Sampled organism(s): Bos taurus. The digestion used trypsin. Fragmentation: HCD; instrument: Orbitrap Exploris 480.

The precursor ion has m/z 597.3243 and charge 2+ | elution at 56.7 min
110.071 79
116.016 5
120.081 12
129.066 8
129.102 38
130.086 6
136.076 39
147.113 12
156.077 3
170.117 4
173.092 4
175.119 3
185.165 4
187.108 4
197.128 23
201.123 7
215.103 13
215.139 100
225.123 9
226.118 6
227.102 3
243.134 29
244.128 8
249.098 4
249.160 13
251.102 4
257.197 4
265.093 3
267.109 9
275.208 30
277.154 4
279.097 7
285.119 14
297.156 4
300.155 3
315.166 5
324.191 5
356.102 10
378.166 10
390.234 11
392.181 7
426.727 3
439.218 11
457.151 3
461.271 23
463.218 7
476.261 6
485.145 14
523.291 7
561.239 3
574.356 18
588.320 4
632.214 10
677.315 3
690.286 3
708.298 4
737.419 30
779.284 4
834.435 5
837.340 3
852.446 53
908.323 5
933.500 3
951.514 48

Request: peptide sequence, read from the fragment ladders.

Precursor m/z = 597.3243, charge = 2+, neutral mass = 1192.634 Da.

From the C-terminus, the y series, with water plus one proton (19.018) as its origin:
y1 147.113: +128.095 = K
y2 275.208: +128.095 = K
y3 390.234: +115.026 = D
y4 461.271: +71.037 = A
y5 574.356: +113.085 = L/I
y6 737.419: +163.063 = Y
y7 852.446: +115.027 = D
y8 951.514: +99.068 = V
Interval from the last y ion to the full peptide (MH+): 242.13 = a gap that may be E + L/I, or K + N (this step gives no order)

Result: [242.13 Da]VDYLADKK, incomplete where a mass is shown. L = Leu or Ile.

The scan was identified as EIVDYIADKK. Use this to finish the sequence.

242.13 = EI (calculated 242.127)
Whole peptide: calculated 1192.634 Da, measured 1192.634.

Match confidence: 99%
Fragment ions: 129.102 y1-H2O, 130.086 y1-NH3, 136.076 imm(Y), 147.113 y1, 187.108 internal VD-CO, 215.103 internal VD, 215.139 a2, 225.123 b2-H2O, 243.134 b2, 244.128 internal DK, 249.160 internal YI-CO, 251.102 internal DY-CO, 257.197 y2-H2O, 275.208 y2, 277.154 internal YI, 279.097 internal DY, 300.155 internal IAD, 315.166 internal ADK, 324.191 b3-H2O, 378.166 internal VDY, 390.234 y3, 392.181 internal DYI, 426.727 y7(2+), 439.218 b4-H2O, 461.271 y4, 463.218 internal DYIA, 476.261 y8(2+), 574.356 y5, 588.320 p-H2O(2+), 737.419 y6, 834.435 y7-H2O, 852.446 y7, 933.500 y8-H2O, 951.514 y8